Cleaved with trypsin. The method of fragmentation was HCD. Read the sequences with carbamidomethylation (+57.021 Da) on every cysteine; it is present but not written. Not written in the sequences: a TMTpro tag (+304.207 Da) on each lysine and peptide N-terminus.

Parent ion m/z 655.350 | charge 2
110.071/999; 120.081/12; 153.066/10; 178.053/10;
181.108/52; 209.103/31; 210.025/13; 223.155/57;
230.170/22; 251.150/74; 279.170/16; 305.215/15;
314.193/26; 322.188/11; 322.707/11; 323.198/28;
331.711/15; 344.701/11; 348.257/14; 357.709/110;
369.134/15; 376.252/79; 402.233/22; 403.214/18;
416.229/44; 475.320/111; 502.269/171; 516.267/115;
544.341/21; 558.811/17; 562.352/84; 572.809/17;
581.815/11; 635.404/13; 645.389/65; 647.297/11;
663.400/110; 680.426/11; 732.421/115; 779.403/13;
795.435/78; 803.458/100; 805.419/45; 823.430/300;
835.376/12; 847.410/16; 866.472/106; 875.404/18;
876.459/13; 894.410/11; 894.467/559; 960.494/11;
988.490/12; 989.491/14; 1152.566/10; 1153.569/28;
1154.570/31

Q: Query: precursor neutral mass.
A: It comes to 1308.685 Da, via (m/z − 1.00728) × 2.

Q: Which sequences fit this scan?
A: AVSTCAHLF
Conf.: near certain, 99%
Alternatives: none found

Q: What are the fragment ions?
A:
  110.071 immonium H
  120.081 immonium F
  181.108 int AH-CO
  209.103 int AH
  223.155 int HL-CO
  251.150 int HL
  279.170 y(2)
  305.215 whole tag
  322.188 int AHL
  348.257 a(1)
  369.134 int CAH
  376.252 b(1)
  416.229 y(3)
  475.320 b(2)
  516.267 b(7)(2+)
  544.341 b(3)-H2O
  562.352 b(3)
  572.809 b(8)(2+)
  635.404 a(4)
  645.389 b(4)-H2O
  647.297 y(5)
  663.400 b(4)
  795.435 a(5)
  805.419 b(5)-H2O
  823.430 b(5)
  835.376 y(7)
  866.472 a(6)
  876.459 b(6)-H2O
  894.467 b(6)

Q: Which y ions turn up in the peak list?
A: y2, y3, y5 and y7.

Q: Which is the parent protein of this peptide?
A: Vacuolar protein sorting-associated protein 35 (Vps35, Q9EQH3, Mus musculus), residues 669 to 677.

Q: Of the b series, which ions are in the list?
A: b1, b2, b3, b4, b5, b6, b7 and b8.